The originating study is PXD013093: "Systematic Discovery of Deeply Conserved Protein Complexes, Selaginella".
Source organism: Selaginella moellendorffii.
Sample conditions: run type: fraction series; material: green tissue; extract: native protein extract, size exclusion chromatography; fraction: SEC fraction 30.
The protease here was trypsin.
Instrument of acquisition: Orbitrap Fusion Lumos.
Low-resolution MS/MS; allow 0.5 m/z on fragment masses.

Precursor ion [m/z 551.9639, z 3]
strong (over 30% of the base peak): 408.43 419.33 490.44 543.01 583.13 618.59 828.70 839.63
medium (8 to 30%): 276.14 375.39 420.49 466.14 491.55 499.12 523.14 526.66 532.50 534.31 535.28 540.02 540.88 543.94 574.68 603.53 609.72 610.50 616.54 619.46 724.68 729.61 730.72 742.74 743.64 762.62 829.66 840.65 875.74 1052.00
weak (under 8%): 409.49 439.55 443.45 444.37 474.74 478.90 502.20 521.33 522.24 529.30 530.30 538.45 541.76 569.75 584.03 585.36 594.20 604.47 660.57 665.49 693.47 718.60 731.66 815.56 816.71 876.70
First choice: FHVILNDPDLAPFR
Match probability: 99%
Elemental formula: C78H116N20O20
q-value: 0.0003
Neutral mass: 1652.870 Da
What each peak is: y7^2 = 408.43 | y3 = 419.33 | y8^2 = 466.14 | y4 = 490.44 | y4 M+1 = 491.55 | y9^2 = 523.14 | b9^2 = 526.66 | b10^2 = 583.13 | y5 = 603.53 | b11^2 = 618.59 | y6 = 718.60 | b6 = 724.68 | y7 = 815.56 | b7 = 839.63 | b7 M+1 = 840.65